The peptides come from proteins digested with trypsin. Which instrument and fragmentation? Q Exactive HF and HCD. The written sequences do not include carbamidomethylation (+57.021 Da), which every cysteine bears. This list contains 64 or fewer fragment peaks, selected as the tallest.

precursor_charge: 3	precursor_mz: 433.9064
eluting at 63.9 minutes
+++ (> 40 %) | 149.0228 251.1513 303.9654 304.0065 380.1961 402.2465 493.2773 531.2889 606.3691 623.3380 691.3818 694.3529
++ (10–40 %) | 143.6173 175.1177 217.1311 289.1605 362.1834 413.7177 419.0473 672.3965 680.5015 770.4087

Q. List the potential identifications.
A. HLEIIYEINR - very high

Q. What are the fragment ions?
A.
- y1, 175.1177
- y2, 289.1605
- y3, 402.2465
- y4, 531.2889
- y5, 694.3529
- b2, 251.1513
- b3, 380.1961
- b4, 493.2773
- b5, 606.3691
- b3-18, 362.1834